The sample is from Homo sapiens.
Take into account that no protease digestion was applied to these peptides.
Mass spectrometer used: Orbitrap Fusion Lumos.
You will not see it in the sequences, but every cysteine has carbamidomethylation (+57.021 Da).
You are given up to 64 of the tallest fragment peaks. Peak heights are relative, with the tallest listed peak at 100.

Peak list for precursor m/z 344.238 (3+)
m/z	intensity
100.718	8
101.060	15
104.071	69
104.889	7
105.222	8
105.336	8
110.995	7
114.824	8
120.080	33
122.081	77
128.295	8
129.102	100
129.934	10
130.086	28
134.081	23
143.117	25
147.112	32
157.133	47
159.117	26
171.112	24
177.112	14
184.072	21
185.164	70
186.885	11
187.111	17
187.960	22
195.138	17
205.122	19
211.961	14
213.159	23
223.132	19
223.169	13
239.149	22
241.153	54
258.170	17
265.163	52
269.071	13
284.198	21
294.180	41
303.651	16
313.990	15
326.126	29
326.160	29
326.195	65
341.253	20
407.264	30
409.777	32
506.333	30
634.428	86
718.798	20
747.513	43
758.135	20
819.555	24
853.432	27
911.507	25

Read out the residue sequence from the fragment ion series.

Precursor: m/z 344.238; charge: 3+; neutral mass: 1029.692 Da.

Starting from water plus a proton (19.018), the y series reads from the C-terminus:
y1 147.112: +128.094 = K
y2 294.180: +147.068 = F
y3 407.264: +113.084 = L/I
y4 506.333: +99.069 = V
y5 634.428: +128.095 = K
y6 747.513: +113.085 = L/I
What remains between the final y ion and the whole peptide (MH+)? 283.19 = a gap of unknown composition

b series | from N-terminus | start H+ (1.007):
b2 213.159: +212.152 = perhaps L/I + V (order unknown)
b3 284.198: +71.039 = A

Sequence with mass gaps: <gap 212.152>ALKVLFK. Read L as L or I.

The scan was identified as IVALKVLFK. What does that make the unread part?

IV accounts for the 212.152 gap (calc. 212.152).
Whole peptide: calculated 1029.695 Da, measured 1029.692.

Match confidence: high
Assigned peaks: [(129.102, "y1-H2O"), (634.428, "y5"), (185.164, "a2"), (747.513, "y6"), (294.180, "y2"), (120.080, "imm F"), (409.777, "y7++"), (147.112, "y1"), (506.333, "y4"), (407.264, "y3"), (130.086, "y1-NH3"), (213.159, "b2"), (284.198, "b3"), (341.253, "LKV internal")]